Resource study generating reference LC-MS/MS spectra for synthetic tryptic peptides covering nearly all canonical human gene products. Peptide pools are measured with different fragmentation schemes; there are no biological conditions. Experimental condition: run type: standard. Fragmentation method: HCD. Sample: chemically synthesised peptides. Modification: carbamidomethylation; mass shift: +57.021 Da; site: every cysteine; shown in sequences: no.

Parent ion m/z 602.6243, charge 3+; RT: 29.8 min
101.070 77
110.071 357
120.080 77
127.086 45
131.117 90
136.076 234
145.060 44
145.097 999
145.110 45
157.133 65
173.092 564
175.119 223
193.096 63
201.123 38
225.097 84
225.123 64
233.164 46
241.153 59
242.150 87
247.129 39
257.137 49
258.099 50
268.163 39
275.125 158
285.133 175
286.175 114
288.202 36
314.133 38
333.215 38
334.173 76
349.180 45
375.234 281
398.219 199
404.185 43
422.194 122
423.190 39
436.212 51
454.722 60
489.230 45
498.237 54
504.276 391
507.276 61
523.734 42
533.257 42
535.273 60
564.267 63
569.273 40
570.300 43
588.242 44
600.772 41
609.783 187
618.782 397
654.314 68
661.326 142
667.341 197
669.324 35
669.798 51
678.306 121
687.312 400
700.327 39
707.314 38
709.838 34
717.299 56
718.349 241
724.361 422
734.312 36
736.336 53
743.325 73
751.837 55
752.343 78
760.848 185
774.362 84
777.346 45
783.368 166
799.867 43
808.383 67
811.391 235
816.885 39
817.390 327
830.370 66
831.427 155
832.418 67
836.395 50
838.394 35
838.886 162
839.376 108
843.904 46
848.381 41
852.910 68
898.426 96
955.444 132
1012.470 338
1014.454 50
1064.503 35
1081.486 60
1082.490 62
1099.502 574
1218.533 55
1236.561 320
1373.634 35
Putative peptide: TALFHHSGGSSGYESLR (0.99)
Modifications: none; Elemental formula: C78H116N24O26; Mass error: +1.0 ppm; Share of listed intensity explained: 73%; Cleavages seen: 16 of 16; Observed mass: 1804.851 Da; Residues the ladder does not order: none
Identified fragments: 175.12 (y1 +R), 288.20 (y2 +L), 375.23 (y3 +S), 504.28 (y4 +E), 667.34 (y5 +Y), 334.17 (y5^2), 724.36 (y6 +G), 811.39 (y7 +S), 898.43 (y8 +S), 955.44 (y9 +G), 1012.47 (y10 +G), 1099.50 (y11 +S), 1236.56 (y12 +H), 618.78 (y12^2), 687.31 (y13^2 +H), 760.85 (y14^2 +F), 817.39 (y15^2 +L), 852.91 (y16^2 +A), 173.09 (b2 +TA), 286.18 (b3 +L), 570.30 (b5 +FH), 454.72 (b9^2), 498.24 (b10^2 +S), 1082.49 (b11 +S), 1081.49 (y11-18), 609.78 (y12-18^2), 678.31 (y13-18^2), 751.84 (y14-18^2), 752.34 (y14-17^2), 808.38 (y15-18^2), 843.90 (y16-18^2), 268.16 (b3-18), 489.23 (b10-18^2), 707.31 (b14-18^2), 145.10 (a2), 145.06 (internal-SG), 201.12 (internal-SL), 225.10 (internal-HS), 247.13 (internal-HH-28), 257.14 (internal-FH-28), 275.13 (internal-HH), 285.13 (internal-FH), 398.22 (internal-LFH), 422.19 (internal-FHH), 535.27 (internal-LFHH), 110.07 (immonium H), 120.08 (immonium F), 136.08 (immonium Y)